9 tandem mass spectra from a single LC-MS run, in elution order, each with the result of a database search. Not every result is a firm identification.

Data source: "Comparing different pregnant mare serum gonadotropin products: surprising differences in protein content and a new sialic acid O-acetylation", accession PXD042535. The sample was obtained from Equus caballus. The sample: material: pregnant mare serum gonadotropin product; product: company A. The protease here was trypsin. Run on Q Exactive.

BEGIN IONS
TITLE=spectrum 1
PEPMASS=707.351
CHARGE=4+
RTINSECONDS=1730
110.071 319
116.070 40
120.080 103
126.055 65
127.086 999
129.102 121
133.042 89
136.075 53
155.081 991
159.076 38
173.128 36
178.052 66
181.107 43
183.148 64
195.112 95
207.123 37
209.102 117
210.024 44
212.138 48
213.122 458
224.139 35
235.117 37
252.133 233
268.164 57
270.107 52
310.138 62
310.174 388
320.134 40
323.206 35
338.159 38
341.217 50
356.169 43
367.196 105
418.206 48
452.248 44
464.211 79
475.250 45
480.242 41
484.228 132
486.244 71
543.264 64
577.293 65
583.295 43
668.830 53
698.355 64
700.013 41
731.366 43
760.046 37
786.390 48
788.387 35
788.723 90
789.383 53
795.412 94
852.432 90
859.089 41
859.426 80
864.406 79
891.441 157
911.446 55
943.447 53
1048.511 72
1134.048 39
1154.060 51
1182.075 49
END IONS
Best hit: GPPPDGPLPLGPC(+57.02)PHGPPPHGPPPHGPPP (90%)
Annotated peaks: 127.086 = a2 | 155.081 = b2 | 213.122 = y2 | 310.174 = y3 | 110.071 = imm H | 252.133 = b3 | 891.441 = y27+++ | 367.196 = y4 | 195.112 = y2-H2O | 795.412 = y8 | 852.432 = y9 | 133.042 = imm C(cam) | 859.426 = y26+++ M+1 | 464.211 = b5 | 1048.511 = y21++ | 486.244 = internal-PHGPP | 577.293 = internal-PPDGPL | 698.355 = y7 | 310.138 = internal-PPD | 268.164 = internal-GPL | 943.447 = y19++ | 668.830 = y27++++ | 270.107 = internal-PDG | 786.390 = y16++ | 583.295 = internal-PHGPPP | 731.366 = b8 | 480.242 = internal-PDGPL | 859.089 = y26+++ | 116.070 = y1 | 207.123 = internal-PH-CO | 235.117 = internal-PH | 224.139 = a3

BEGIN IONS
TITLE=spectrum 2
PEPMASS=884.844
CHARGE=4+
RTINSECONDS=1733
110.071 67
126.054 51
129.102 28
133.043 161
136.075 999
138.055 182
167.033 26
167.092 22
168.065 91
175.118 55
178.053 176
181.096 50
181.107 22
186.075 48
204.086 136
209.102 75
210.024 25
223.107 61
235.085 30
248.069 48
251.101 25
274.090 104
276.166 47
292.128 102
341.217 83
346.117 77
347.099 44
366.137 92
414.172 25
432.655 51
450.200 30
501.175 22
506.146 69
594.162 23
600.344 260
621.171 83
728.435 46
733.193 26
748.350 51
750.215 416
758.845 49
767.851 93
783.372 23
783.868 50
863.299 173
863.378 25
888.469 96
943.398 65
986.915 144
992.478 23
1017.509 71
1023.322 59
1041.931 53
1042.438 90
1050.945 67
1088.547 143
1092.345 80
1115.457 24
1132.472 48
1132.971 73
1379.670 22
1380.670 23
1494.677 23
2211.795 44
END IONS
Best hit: (+57.02)-C(+57.02)QC(+57.02)DELC(+57.02)SYYQSC(+57.02)C(+57.02)ADYQAEC(+57.02)KPQVTR (75%)
Annotated peaks: 136.075 = imm Y | 750.215 = b5 | 600.344 = y5 | 863.299 = b6 | 133.043 = imm C(cam) | 986.915 = y16++ | 1088.547 = y9 | 292.128 = internal-YQ | 888.469 = y7 | 1042.438 = y17-NH3++ | 621.171 = b4 | 1092.345 = b8-H2O | 346.117 = b2 | 1132.971 = y18++ M+1 | 1017.509 = y8 | 506.146 = b3 | 1050.945 = y17++ | 943.398 = y15++ | 223.107 = internal-SY-CO | 1023.322 = b7 | 175.118 = y1 | 1041.931 = y17-H2O++ | 248.069 = internal-C(+57.02)S | 1132.472 = y18++ | 276.166 = y2 | 728.435 = y6 | 347.099 = internal-C(+57.02)AD | 733.193 = b5-NH3 | 863.378 = y14++ | 251.101 = internal-SY | 783.372 = y13++ | 1380.670 = y11 M+1 | 1379.670 = y11

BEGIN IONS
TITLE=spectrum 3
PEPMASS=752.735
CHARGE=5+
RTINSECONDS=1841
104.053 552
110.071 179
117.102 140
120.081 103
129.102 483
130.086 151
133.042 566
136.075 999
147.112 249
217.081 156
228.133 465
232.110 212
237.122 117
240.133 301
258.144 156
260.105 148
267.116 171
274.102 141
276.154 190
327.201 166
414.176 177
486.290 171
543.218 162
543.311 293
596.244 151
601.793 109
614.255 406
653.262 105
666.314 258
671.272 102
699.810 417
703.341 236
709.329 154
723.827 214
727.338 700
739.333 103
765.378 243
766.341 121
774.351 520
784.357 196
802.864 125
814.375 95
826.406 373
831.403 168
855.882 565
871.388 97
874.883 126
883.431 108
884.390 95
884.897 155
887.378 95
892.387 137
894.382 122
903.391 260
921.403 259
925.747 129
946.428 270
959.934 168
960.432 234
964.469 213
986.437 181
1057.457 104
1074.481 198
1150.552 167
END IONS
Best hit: unidentified

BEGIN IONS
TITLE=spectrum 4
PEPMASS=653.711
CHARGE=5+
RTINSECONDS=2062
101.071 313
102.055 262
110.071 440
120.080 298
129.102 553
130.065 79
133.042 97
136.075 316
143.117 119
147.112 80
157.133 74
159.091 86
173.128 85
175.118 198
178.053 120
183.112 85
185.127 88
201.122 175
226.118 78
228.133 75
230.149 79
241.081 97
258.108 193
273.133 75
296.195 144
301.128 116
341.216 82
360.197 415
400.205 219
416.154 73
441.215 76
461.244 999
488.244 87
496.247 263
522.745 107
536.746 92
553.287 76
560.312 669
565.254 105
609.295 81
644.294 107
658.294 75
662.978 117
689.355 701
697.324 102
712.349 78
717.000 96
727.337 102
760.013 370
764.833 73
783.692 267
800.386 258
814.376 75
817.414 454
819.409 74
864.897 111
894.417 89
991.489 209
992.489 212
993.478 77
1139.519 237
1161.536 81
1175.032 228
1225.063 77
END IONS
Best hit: HYDVH(+57.02)SLYGWSQTRPTYEAVQEVTGQR (65%)
Annotated peaks: 461.244 = y4 | 689.355 = y6 | 560.312 = y5 | 817.414 = y7 | 110.071 = imm H | 360.197 = y3 | 760.013 = b18+++ | 136.075 = imm Y | 101.071 = imm Q | 783.692 = b19+++ | 102.055 = imm E | 800.386 = y7-NH3 | 1139.519 = b18++ | 1175.032 = b19++ | 400.205 = y7-H2O++ | 175.118 = y1 | 258.108 = internal-QE | 201.122 = internal-SL | 301.128 = b2 | 565.254 = b9++ | 717.000 = b17+++ | 536.746 = b8++ | 894.417 = b14++ | 159.091 = imm W | 183.112 = internal-SL-H2O | 173.128 = internal-SL-CO | 228.133 = internal-VQ | 658.294 = b10++ | 273.133 = a2 | 416.154 = b3

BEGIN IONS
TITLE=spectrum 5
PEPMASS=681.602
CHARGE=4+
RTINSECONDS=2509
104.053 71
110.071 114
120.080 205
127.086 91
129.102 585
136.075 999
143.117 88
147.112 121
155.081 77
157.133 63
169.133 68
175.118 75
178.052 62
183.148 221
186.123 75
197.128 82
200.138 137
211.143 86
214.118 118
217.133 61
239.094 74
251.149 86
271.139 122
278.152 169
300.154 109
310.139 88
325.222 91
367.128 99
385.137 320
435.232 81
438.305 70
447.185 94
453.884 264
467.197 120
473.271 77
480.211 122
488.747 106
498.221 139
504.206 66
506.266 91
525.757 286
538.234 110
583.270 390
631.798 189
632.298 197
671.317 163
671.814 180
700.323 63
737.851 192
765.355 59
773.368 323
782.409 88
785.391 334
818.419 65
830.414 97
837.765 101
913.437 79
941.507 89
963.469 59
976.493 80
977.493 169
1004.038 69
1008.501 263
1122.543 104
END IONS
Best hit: GGVGPFSDPVKIPIPPN(+0.98)GESWRPYR (90%)
Annotated peaks: 136.075 = imm Y | 583.270 = y9++ | 785.391 = y13++ | 525.757 = y8++ | 453.884 = y11+++ | 120.080 = imm F | 632.298 = y10++ M+1 | 631.798 = y10++ | 671.814 = y11-NH3++ | 671.317 = y11-H2O++ | 271.139 = b4 | 214.118 = b3 | 447.185 = internal-PFSD | 325.222 = internal-PVK | 310.139 = internal-PPN(+0.98) | 435.232 = y3 | 913.437 = b10 | 175.118 = y1 | 186.123 = a3 | 438.305 = internal-PVKI | 1004.038 = y17++ | 818.419 = y21+++

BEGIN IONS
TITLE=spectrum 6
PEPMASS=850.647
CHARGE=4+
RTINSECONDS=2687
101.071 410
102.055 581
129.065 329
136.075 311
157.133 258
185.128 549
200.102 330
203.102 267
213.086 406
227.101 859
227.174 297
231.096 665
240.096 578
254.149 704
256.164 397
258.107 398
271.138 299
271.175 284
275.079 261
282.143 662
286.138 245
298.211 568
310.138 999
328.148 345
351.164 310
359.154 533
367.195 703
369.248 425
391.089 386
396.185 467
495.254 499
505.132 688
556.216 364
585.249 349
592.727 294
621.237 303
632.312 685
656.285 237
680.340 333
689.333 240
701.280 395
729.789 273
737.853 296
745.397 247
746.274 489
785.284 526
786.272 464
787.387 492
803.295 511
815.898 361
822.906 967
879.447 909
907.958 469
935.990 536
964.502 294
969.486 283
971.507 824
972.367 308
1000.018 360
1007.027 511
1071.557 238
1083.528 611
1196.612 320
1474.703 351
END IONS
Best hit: (+57.02)-QLNC(+57.02)DDPETEQAALLAVDYINSHIHQGYK (30%)
Annotated peaks: 310.138 = internal-PET-H2O | 822.906 = y14++ | 879.447 = y15++ | 227.101 = internal-PE | 971.507 = y17++ | 367.195 = y3 | 505.132 = internal-NC(+57.02)DD | 632.312 = y5 | 231.096 = internal-ET | 282.143 = b2-NH3 | 1083.528 = y9 | 102.055 = imm E | 240.096 = internal-EQ-H2O | 298.211 = internal-ALL | 185.128 = internal-AL | 935.990 = y16++ | 359.154 = internal-TEQ | 785.284 = b6-H2O | 1007.027 = y18++ | 803.295 = b6 | 495.254 = y4 | 787.387 = y13++ | 396.185 = b3-NH3 | 786.272 = b6-NH3 | 369.248 = internal-AALL | 101.071 = imm Q | 213.086 = internal-DP | 258.107 = internal-EQ | 256.164 = internal-AAL | 391.089 = internal-C(+57.02)DD | 556.216 = b4-NH3 | 1474.703 = y12 | 585.249 = internal-PETEQ | 328.148 = internal-PET | 680.340 = y11++ | 200.102 = internal-QA | 1196.612 = y10 | 136.075 = imm Y | 271.138 = internal-QAA | 227.174 = internal-LL | 737.853 = y12++ | 271.175 = a2 | 969.486 = y8 | 203.102 = internal-ET-CO | 275.079 = internal-NC(+57.02) | 157.133 = internal-AL-CO | 745.397 = y6 | 286.138 = internal-AVD | 656.285 = internal-PETEQA

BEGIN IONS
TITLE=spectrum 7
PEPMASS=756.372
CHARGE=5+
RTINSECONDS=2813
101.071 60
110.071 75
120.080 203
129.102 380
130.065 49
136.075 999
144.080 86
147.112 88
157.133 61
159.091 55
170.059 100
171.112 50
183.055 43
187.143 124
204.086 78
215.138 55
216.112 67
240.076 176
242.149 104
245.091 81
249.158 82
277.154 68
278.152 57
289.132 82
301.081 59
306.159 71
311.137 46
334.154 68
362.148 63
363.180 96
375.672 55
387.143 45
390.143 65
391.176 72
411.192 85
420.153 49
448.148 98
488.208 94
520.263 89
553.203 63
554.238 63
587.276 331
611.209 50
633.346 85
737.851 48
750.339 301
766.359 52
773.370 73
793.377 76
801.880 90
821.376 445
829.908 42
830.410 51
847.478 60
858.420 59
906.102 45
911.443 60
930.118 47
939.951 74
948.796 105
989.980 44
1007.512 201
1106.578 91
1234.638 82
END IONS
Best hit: RSDEVYALGAFDGLHTVEGSYYLQVC(+57.02)TLLK(+57.02)C(+57.02)R (40%)
Annotated peaks: 136.075 = imm Y | 821.376 = b7 | 587.276 = b5 | 750.339 = b6 | 120.080 = imm F | 1007.512 = y7 | 187.143 = internal-TL-CO | 948.796 = y24+++ | 242.149 = internal-LQ | 488.208 = b4 | 1106.578 = y8 | 520.263 = y3 | 411.192 = b7++ | 633.346 = y4 | 249.158 = internal-YL-CO | 1234.638 = y9 | 793.377 = a7 | 110.071 = imm H | 277.154 = internal-YL | 847.478 = y6 | 101.071 = imm Q | 215.138 = internal-TL | 375.672 = b6++ | 171.112 = internal-LG | 906.102 = y22+++

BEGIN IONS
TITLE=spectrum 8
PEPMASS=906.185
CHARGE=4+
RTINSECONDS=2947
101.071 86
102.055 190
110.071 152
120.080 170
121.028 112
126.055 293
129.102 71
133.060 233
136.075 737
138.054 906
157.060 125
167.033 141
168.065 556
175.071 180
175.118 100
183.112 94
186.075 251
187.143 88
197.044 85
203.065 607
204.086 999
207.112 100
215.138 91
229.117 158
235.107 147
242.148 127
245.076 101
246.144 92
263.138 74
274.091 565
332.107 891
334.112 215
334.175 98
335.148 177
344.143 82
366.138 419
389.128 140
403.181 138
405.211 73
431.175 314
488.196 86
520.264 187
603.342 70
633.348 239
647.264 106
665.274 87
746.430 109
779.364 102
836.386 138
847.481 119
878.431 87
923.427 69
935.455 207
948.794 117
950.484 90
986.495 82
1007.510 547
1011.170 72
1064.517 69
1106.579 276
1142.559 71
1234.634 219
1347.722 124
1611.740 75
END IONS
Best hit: SDEVYALGAFDGLHTVEGSYYLQVC(+57.02)TLLK(+57.02)C(+57.02)R (90%)
Annotated peaks: 332.107 = b3 | 136.075 = imm Y | 203.065 = b2 | 1007.510 = y7 | 431.175 = b4 | 1106.579 = y8 | 633.348 = y4 | 1234.634 = y9 | 102.055 = imm E | 520.264 = y3 | 175.071 = a2 | 335.148 = y2 | 120.080 = imm F | 229.117 = internal-EV | 110.071 = imm H | 235.107 = internal-YA | 403.181 = a4 | 242.148 = internal-LQ | 1347.722 = y10 | 847.481 = y6 | 948.794 = y24+++ | 746.430 = y5 | 647.264 = b6-H2O | 245.076 = internal-DE | 175.118 = y1 | 207.112 = internal-YA-CO | 334.175 = internal-VYA | 215.138 = internal-TL | 187.143 = internal-TL-CO | 665.274 = b6 | 101.071 = imm Q | 986.495 = y25+++ | 344.143 = internal-DEV | 263.138 = internal-VY | 405.211 = internal-YLQ | 1142.559 = y18++ | 1064.517 = y27+++

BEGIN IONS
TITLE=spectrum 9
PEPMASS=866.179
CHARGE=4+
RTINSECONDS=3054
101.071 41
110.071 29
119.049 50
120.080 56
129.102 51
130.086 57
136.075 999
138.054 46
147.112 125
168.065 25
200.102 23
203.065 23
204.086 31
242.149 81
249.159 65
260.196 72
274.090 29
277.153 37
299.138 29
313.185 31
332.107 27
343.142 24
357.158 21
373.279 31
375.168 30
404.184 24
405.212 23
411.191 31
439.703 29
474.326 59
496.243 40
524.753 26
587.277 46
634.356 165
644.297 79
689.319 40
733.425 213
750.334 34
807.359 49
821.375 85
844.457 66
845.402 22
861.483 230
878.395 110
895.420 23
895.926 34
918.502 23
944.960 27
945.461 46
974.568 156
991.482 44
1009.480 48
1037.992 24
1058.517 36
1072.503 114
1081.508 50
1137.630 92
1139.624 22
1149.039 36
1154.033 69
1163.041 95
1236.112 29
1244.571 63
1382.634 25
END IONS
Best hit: no peptide assigned